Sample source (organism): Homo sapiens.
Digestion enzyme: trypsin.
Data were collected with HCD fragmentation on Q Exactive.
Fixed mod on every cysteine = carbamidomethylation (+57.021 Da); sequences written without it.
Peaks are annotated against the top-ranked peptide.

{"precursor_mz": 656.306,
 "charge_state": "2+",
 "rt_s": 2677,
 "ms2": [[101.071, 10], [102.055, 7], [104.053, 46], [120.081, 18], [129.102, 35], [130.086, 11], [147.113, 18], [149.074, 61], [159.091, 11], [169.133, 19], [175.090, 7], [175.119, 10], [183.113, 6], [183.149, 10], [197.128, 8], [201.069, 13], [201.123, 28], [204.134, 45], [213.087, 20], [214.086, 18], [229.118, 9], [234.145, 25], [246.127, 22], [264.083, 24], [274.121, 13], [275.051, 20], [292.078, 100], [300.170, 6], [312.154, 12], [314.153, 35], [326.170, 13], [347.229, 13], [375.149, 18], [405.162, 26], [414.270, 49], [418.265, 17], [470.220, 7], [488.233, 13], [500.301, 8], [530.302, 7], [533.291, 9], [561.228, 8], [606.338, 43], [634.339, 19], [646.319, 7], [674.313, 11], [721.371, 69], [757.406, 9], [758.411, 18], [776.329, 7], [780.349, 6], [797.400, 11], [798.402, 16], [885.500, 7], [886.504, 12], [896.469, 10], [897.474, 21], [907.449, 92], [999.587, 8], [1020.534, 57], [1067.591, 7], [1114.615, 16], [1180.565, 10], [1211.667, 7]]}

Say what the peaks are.
147.113 is y1, 234.145 is y2, 347.229 is y3, 418.265 is y4, 533.291 is y5, 634.339 is y6, 721.371 is y7, 907.449 is y8, 1020.534 is y9, 1180.565 is y10, 292.078 is b2, 405.162 is b3, 129.102 is y1-H2O, 130.086 is y1-NH3, 264.083 is a2, 183.113 is int. IS-H2O, 201.123 is int. IS, 246.127 is int. CL-CO, 274.121 is int. CL, 300.170 is int. LW, 375.149 is int. STDA, 104.053 is immonium M, 159.091 is immonium W

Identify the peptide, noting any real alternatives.
1) MCLWSTDAISK, very high, 99%

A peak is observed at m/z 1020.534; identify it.
The peak at m/z 1020.534 is the ion y9, which here means the last 9 residues (LWSTDAISK), charge 1+.

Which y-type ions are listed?
y1, y2, y3, y4, y5, y6, y7, y8, y9 and y10.

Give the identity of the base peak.
The peak at m/z 292.078 is assigned to b2, which represents the first 2 residues (MC), charge 1+.

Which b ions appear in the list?
b2 and b3.